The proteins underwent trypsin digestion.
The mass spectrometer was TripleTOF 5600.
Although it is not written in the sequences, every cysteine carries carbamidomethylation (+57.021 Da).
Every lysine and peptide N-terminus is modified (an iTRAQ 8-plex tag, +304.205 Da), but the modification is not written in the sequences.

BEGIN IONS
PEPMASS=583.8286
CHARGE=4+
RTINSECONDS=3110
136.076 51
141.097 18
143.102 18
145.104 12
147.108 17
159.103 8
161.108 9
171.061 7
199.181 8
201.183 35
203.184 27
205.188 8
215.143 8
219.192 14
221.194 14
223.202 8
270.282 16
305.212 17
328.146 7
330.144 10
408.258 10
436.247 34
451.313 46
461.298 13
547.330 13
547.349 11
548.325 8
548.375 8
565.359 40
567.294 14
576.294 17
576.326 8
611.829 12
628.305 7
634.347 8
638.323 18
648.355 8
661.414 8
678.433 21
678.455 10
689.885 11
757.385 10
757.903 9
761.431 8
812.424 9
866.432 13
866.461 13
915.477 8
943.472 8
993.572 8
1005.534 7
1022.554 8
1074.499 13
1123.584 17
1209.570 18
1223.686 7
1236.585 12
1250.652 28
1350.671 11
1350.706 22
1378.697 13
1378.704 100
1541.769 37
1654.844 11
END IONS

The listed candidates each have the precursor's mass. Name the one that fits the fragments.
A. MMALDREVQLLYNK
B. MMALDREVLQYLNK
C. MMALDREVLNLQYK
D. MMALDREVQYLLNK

Option D.

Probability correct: 99%
Interpreted peaks: 451.31 -> y1 +K, 565.36 -> y2 +N, 678.46 -> y3 +L, 436.25 -> b1 +M, 567.29 -> b2 +M, 638.32 -> b3 +A, 866.43 -> b5 +LD, 1022.55 -> b6 +R, 576.29 -> b7 2+ +E, 1250.65 -> b8 +V, 1378.70 -> b9 +Q, 1541.77 -> b10 +Y, 1654.84 -> b11 +L, 547.35 -> y2-H2O, 548.33 -> y2-NH3, 661.41 -> y3-NH3, 1005.53 -> b6-NH3, 408.26 -> a1, 1350.71 -> a9, 136.08 -> immonium Y, 305.21 -> intact tag